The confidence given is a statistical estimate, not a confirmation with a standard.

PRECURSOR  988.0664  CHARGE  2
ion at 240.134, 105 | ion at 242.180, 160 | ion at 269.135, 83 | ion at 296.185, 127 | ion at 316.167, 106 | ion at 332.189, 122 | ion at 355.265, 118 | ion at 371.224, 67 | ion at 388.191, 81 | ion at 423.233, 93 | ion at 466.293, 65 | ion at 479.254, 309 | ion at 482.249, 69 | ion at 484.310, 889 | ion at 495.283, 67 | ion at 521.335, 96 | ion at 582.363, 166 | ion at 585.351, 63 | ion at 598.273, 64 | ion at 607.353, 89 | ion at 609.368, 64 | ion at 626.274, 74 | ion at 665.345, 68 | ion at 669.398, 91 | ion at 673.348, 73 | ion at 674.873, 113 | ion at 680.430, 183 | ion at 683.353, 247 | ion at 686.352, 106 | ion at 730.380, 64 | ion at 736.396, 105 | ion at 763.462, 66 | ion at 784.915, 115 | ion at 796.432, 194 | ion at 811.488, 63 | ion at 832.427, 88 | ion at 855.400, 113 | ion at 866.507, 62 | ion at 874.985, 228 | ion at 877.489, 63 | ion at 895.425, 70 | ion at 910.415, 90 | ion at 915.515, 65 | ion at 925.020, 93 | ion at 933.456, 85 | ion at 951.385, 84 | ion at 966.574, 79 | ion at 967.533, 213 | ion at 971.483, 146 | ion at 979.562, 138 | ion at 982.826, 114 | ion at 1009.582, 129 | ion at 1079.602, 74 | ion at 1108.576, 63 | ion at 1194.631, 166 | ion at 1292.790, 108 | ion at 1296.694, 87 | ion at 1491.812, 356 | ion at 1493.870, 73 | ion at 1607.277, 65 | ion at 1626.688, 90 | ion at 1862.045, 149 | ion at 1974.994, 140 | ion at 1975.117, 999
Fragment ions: y3 332.189; b3 355.265; int. LKE 371.224; b4-H2O 466.293; y4 479.254; b4 484.310; b6 680.430; y6 683.353; b7-H2O 763.462; y7 796.432; y16(2+) 874.985; b16-H2O(2+) 877.489; precursor-NH3(2+) 979.562; b9 1009.582; y10 1079.602; y11 1194.631; b12 1292.790; y14 1491.812; y17 1862.045; precursor 1975.117
Best match: ILKEPVTDIGLLGFFQGK 99%
Modifications: none; Molecular formula: C94H151N21O25; Monoisotopic mass: 1974.1190 Da; Precursor error: -0.4 ppm; Explained intensity: 53%; Bonds covered: 12 of 17; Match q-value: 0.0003; Residues the ladder does not order: P5-V6, G10-L11, G13-F14, Q16-K18

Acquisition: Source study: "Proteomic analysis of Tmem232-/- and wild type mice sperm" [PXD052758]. Organism(s): Mus musculus. Conditions of this sample: material: sperm from caudal epididymis; time: 8 weeks old; multiplexed genotypes: Tmem232 knockout and wild type. Enzyme: trypsin. Recorded on timsTOF Pro. Fragment peaks have been charge-reduced to 1+ wherever their charge could be determined.